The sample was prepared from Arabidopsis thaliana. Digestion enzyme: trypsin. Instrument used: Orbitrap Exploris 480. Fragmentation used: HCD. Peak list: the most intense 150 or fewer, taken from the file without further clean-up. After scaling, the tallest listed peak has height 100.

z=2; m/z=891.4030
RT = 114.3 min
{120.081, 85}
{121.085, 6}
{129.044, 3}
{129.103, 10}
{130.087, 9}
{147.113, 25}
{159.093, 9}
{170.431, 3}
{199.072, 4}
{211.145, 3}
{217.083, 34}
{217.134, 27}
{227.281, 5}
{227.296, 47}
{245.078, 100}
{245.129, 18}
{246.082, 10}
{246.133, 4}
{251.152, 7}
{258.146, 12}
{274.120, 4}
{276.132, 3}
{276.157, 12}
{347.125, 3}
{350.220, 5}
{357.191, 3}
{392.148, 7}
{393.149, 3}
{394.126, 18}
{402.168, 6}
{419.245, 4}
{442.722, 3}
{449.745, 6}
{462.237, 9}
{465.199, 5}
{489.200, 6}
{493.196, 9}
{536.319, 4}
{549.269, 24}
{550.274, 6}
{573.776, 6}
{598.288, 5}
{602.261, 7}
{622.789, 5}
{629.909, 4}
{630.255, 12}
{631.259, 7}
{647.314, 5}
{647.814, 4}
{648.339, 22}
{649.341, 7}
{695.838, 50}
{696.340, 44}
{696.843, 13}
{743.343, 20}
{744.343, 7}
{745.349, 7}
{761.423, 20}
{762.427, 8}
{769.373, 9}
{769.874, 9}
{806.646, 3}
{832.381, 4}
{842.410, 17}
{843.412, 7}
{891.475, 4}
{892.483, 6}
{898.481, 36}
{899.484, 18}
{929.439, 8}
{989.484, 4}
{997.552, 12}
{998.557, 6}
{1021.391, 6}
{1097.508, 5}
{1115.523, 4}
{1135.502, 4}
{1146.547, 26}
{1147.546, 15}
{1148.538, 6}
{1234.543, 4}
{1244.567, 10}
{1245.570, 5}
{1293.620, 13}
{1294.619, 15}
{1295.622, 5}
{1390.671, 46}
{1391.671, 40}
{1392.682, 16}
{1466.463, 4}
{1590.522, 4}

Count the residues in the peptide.
14 amino acid residues.

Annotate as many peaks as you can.
147.11 y1
276.16 y2
462.24 y3
549.27 y4
648.34 y5
761.42 y6
898.48 y7
449.75 y7^2+
997.55 y8
1146.55 y9
573.78 y9^2+
1293.62 y10
647.31 y10^2+
1390.67 y11
695.84 y11^2+
769.37 y12^2+
245.08 b2
392.15 b3
489.20 b4
1021.39 b8
129.10 y1-H2O
130.09 y1-NH3
258.15 y2-H2O
217.08 a2
217.13 FP-CO internal
245.13 FP internal
251.15 HL internal
274.12 SW internal
350.22 VHL internal
394.13 PFC[+45.9877] internal
493.20 PFC[+45.9877]V internal
630.26 PFC[+45.9877]VH internal
743.34 PFC[+45.9877]VHL internal
120.08 F immonium
159.09 W immonium
121.09 F immonium isotope
246.08 b2 isotope
246.13 FP internal isotope
393.15 b3 isotope
550.27 y4 isotope
631.26 PFC[+45.9877]VH internal isotope
647.81 y10^2+ isotope
649.34 y5 isotope
696.34 y11^2+ isotope
696.84 y11^2+ 2nd isotope
744.34 PFC[+45.9877]VHL internal isotope
762.43 y6 isotope
769.87 y12^2+ isotope
899.48 y7 isotope
998.56 y8 isotope
1147.55 y9 isotope
1294.62 y10 isotope
1295.62 y10 2nd isotope
1391.67 y11 isotope
1392.68 y11 2nd isotope

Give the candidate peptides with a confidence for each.
DEFPFC[+45.9877]VHLVSWEK
Estimated probability: 0.99

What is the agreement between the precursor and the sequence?
-2.2 ppm, based on a calculated m/z of 891.4049.

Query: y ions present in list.
y1, y2, y3, y4, y5, y6, y7, y8, y9, y10, y11 and y12.

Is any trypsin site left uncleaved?
None were missed.

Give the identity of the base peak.
For m/z 245.078, the assignment is b2: the first 2 residues (DE), charge 1+.